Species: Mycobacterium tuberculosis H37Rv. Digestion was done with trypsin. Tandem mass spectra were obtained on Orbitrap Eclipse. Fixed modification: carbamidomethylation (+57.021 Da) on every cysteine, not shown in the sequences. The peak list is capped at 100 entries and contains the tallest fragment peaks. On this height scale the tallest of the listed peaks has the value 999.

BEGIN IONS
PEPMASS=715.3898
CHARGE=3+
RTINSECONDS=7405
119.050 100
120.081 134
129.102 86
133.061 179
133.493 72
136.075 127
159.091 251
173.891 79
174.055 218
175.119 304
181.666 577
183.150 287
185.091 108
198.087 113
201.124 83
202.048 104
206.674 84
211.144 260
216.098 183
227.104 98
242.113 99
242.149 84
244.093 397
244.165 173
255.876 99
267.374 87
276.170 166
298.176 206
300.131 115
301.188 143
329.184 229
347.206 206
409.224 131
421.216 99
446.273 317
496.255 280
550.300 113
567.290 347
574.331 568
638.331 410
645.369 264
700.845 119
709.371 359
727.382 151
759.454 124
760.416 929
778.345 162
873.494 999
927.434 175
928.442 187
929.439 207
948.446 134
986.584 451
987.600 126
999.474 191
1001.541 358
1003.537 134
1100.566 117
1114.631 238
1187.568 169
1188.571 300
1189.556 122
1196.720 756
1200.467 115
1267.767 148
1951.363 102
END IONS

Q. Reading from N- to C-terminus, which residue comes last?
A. The residue is arginine (R).

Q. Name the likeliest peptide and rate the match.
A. DQATASFGVAPLLLWQVATR
ID confidence: confident, 99%
Close rivals: n/a

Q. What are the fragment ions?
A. 120.081 -> imm F; 159.091 -> imm W; 175.119 -> y1; 183.150 -> PL-28 internal; 211.144 -> PL internal; 216.098 -> a2; 244.093 -> b2; 276.170 -> y2; 347.206 -> y3; 446.273 -> y4; 574.331 -> y5; 760.416 -> y6; 778.345 -> b8; 873.494 -> y7; 948.446 -> b10; 986.584 -> y8; 1196.720 -> y10; 1267.767 -> y11

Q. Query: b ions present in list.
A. b2, b8 and b10.

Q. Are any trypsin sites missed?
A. Missed cleavages: none.

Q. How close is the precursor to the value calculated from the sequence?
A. The theoretical m/z is 715.3881, which gives an error of +2.3 ppm.

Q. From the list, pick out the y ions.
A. y1, y2, y3, y4, y5, y6, y7, y8, y10 and y11.